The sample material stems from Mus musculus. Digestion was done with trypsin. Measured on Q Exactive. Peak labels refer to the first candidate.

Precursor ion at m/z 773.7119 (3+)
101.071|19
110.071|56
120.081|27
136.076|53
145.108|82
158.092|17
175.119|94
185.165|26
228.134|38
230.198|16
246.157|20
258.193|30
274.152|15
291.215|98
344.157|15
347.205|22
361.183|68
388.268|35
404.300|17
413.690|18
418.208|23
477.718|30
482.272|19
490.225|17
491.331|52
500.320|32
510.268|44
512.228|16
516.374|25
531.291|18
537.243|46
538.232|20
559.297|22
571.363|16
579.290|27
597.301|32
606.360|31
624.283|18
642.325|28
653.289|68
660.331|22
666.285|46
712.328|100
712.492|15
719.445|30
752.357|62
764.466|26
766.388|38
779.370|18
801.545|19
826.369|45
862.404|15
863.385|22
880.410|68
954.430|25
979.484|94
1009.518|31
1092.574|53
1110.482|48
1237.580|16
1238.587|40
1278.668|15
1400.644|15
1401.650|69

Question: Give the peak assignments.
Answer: y1+ +R (175.119), y3+ +GE (361.183), y4+ +E (490.225), y5+ +Y (653.289), y6+ +V (752.357), y7+ +Q (880.410), y8+ +V (979.484), y9+ +L (1092.574), y11+ +SV (1278.668), b1+ +[+144.1021]-T (246.157), b2+ +T (347.205), b3+ +Y (510.268), b4+ +S (597.301), b5+ +D (712.328), b6+ +N (826.369), b7+ +Q (954.430), y1-NH3+ (158.092), y3-NH3+ (344.157), y7-H2O+ (862.404), y7-NH3+ (863.385), b4-H2O+ (579.290), b9-H2O+ (1110.482), a3+ (482.272), VQ internal (228.134), imm. Q (101.071), imm. Y (136.076), cleaved tag (145.108)

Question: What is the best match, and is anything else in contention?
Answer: [+144.1021]-TTYSDNQSSVLVQVYEGER
Confidence: 99%

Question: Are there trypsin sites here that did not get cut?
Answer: No site was missed.

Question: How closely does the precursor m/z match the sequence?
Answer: m/z (calc) = 773.7122; error = -0.4 ppm.

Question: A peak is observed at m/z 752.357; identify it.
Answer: The peak at m/z 752.357 comes from y6+, that is, the last 6 residues (VYEGER), charge 1+.

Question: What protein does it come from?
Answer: Heat shock-related 70 kDa protein 2 (Hspa2, P17156), residues 432 to 450; the same sequence is also encoded elsewhere (other genes: 1).